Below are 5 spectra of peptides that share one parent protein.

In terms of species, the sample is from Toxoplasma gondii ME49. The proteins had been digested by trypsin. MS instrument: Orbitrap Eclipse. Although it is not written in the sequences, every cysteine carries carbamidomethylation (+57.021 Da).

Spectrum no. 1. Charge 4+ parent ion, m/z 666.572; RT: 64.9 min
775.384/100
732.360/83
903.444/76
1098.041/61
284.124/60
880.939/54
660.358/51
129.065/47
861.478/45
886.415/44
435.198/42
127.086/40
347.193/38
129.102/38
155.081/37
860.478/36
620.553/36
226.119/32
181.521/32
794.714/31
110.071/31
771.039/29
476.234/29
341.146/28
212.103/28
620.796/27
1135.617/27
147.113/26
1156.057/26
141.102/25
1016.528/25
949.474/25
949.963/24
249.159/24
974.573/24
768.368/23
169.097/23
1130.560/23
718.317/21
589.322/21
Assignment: AGGPADPAEHPEKFENLQDAIEAEK - 99%
Interpreted peaks:
ion	m/z
y1 +K	147.113
y3 +AE	347.193
y4 +E	476.234
y5 +I	589.322
y6 +A	660.358
y7 +D	775.384
y8 +Q	903.444
y9 +L	1016.528
y10 +N	1130.560
y15^2	880.939
y16^2 +H	949.474
y19^2 +PAE	1098.041
y19^3	732.360
b2 +AG	129.065
y1-H2O	129.102
y8-NH3	886.415
internal GP-CO	127.086
internal PA-CO	141.102
internal GP	155.081
internal PA	169.097
internal GGP	212.103
internal GPA	226.119
internal PAD	284.124
internal GPAD	341.146
internal PAEH	435.198
H immonium	110.071

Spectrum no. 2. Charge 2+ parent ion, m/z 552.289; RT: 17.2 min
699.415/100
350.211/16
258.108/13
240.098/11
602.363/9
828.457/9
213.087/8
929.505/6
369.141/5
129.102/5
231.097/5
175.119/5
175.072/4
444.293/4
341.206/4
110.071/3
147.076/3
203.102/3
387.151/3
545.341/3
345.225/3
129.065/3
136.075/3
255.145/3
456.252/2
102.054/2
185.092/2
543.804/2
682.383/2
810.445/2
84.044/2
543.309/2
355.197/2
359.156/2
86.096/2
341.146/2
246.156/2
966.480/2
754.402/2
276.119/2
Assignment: SSTEPGTVVAR - 99%
Interpreted peaks:
ion	m/z
y1 +R	175.119
y2 +A	246.156
y3 +V	345.225
y4 +V	444.293
y5 +T	545.341
y6 +G	602.363
y7 +P	699.415
y7^2	350.211
y8 +E	828.457
y9 +T	929.505
b2 +SS	175.072
b3 +T	276.119
y7-NH3	682.383
y7-H2O^2	341.206
y8-H2O	810.445
y9-H2O^2	456.252
b3-H2O	258.108
b4-H2O	387.151
a2	147.076
internal TE-CO	203.102
internal TE-H2O	213.087
internal TE	231.097
internal PGTV	355.197
E-H2O immonium	84.044
E immonium	102.054

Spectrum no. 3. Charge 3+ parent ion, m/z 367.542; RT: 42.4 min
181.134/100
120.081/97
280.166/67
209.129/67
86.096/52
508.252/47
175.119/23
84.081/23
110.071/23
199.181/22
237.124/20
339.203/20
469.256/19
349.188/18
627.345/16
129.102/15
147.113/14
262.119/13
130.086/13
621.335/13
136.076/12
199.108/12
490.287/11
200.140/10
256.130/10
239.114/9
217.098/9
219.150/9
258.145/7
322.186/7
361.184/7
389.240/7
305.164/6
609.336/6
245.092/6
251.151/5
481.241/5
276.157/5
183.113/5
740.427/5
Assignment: VFNIHTLEK - 99%
Interpreted peaks:
ion	m/z
y1 +K	147.113
y2 +E	276.157
y3 +L	389.240
y4 +T	490.287
y5 +H	627.345
y6 +I	740.427
b3 +VFN	361.184
y1-H2O	129.102
y1-NH3	130.086
y2-H2O	258.145
y5-H2O	609.336
a2	219.150
internal HTLE	481.241
K-NH3 immonium	84.081
L/I immonium	86.096
H immonium	110.071
F immonium	120.081

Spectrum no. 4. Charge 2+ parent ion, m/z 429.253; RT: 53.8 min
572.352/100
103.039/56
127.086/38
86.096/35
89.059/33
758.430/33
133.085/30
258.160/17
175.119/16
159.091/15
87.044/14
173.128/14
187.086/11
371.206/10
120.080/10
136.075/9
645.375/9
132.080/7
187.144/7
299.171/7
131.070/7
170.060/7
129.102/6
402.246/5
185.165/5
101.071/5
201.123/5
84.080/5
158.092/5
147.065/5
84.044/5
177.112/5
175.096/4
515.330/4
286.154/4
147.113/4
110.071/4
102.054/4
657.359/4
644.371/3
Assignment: VWGIQVR - 99%
Interpreted peaks:
ion	m/z
y1 +R	175.119
y3 +QV	402.246
y4 +I	515.330
y5 +G	572.352
y6 +W	758.430
b2 +VW	286.154
y1-NH3	158.092
y6-NH3^2	371.206
a2	258.160
internal GIQ	299.171
Q-NH3 immonium	84.044
L/I immonium	86.096
Q immonium	101.071
W immonium	159.091

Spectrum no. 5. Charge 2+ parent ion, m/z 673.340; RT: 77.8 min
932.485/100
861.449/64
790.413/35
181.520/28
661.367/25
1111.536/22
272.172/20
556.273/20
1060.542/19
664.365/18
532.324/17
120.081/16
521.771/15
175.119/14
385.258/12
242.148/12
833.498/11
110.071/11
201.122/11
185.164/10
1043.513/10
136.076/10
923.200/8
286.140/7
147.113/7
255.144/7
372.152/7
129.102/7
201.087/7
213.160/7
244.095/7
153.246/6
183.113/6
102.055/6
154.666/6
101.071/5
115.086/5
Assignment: GDLQAAEEFLPR - 99%
Interpreted peaks:
ion	m/z
y1 +R	175.119
y2 +P	272.172
y3 +L	385.258
y4 +F	532.324
y5 +E	661.367
y6 +E	790.413
y7 +A	861.449
y8 +A	932.485
y9 +Q	1060.542
b3 +GDL	286.140
b6 +QAA	556.273
y2-NH3	255.144
y9-NH3	1043.513
y9-H2O^2	521.771
internal AE	201.087
internal LQ	242.148
Q immonium	101.071
E immonium	102.055
F immonium	120.081

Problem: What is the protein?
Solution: Beta'-coat protein (TGME49_235020, S8GEA9).

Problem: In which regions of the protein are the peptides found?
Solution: VFNIHTLEK (83-91), VWGIQVR (170-176), GDLQAAEEFLPR (655-666), SSTEPGTVVAR (721-731), AGGPADPAEHPEKFENLQDAIEAEK (865-889).

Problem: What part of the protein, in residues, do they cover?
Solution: Out of 1256 residues, 64; that is 5%.